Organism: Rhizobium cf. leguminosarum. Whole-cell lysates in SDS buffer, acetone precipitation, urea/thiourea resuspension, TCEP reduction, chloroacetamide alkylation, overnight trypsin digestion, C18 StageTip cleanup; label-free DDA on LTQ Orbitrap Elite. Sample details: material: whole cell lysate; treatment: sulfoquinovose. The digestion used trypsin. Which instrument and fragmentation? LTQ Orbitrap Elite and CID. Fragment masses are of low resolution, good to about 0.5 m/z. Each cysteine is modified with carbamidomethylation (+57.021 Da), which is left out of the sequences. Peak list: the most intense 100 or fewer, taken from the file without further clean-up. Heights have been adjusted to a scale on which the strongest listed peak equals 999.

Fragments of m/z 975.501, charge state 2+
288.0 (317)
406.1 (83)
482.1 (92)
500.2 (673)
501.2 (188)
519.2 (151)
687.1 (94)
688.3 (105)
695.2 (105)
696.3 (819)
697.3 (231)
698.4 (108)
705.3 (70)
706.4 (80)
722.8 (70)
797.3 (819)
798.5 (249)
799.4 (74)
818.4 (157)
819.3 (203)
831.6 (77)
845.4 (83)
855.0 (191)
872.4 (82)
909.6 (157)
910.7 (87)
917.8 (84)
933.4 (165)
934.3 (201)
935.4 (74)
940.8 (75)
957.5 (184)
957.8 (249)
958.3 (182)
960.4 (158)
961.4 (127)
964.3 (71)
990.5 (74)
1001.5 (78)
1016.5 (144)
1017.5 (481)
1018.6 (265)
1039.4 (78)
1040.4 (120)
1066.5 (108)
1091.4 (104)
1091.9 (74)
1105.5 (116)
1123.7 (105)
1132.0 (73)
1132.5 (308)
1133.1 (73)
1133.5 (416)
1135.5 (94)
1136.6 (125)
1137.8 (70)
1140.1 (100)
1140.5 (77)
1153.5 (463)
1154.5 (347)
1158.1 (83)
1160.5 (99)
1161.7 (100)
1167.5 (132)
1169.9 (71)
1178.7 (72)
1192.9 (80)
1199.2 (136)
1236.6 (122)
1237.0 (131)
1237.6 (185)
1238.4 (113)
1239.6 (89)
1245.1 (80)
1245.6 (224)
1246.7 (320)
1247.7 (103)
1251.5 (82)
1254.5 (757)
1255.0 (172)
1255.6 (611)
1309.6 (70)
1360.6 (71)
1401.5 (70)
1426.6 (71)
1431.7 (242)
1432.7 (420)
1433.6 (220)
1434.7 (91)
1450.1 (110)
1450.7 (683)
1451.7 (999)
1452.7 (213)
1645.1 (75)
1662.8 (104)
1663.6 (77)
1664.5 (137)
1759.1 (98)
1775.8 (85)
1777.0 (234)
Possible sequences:
- LEYIWLDGYTPVPN(deam)LR, probability 98%
Modified residues: deamidation on N14 | Calculated mass: 1948.9935 Da | Cleavages seen: 11 of 15 | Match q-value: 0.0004
Peak labels:
288.0	y2+
406.1	b3+
500.2	y4+
519.2	b4+
696.3	y6+
697.3	y6+ isotope
705.3	b5+
797.3	y7+
798.5	y7+ isotope
818.4	b6+
933.4	b7+
960.4	y8+
990.5	b8+
1017.5	y9+
1018.6	y9+ isotope
1132.5	y10+
1135.5	b9-H2O+
1153.5	b9+
1154.5	b9+ isotope
1236.6	b10-H2O+
1245.6	y11+
1254.5	b10+
1431.7	y12+
1432.7	b12-H2O+
1433.6	b12-H2O+ isotope
1450.7	b12+
1662.8	b14+
1775.8	b15+